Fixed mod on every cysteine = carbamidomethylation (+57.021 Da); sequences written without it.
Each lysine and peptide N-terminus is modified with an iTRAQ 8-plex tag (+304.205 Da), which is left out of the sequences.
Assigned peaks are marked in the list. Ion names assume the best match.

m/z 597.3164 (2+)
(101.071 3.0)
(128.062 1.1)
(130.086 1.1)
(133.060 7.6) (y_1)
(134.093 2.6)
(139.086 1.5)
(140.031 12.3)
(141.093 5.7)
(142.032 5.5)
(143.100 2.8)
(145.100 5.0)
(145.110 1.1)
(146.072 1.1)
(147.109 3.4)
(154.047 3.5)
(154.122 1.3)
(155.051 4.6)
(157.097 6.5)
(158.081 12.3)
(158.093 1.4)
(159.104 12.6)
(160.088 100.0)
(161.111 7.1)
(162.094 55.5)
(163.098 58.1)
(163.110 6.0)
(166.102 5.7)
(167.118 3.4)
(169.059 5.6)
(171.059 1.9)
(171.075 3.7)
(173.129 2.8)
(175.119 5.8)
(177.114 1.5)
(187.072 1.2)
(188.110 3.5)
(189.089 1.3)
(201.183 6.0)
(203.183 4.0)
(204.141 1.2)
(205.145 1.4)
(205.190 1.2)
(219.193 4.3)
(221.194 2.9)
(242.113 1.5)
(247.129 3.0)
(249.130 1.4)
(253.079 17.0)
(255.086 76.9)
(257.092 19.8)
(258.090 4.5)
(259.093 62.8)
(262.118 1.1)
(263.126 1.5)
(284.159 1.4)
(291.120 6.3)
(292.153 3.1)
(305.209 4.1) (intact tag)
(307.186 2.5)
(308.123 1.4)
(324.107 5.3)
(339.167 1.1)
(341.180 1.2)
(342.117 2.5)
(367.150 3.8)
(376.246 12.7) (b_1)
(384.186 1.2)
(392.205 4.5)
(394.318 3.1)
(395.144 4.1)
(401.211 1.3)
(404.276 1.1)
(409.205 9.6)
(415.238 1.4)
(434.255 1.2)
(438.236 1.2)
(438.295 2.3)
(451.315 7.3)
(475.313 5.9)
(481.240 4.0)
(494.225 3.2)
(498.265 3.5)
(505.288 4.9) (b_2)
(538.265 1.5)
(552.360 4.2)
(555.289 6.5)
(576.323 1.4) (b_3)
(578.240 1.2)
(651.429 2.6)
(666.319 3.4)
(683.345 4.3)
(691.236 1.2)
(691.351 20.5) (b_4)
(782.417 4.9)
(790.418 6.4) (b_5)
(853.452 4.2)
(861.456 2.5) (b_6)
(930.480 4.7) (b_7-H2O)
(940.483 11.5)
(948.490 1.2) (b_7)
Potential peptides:
- AEADVASLN | 85%
Modifications: only the fixed ones; Elemental formula: C43[13C]7H84N13[15N]O19; Theoretical neutral mass: 1192.6242 Da; Share of listed intensity explained: 9%; Bond coverage: 8 of 8; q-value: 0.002; Neutral mass: 1192.618 Da; Stretches of unproven order: none

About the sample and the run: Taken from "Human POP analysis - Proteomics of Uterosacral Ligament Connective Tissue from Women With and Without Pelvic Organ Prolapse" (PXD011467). Organism of origin: Homo sapiens. Sample details: material: uterosacral ligament connective tissue. Proteolysis was carried out with trypsin. The instrument in this experiment was Q Exactive.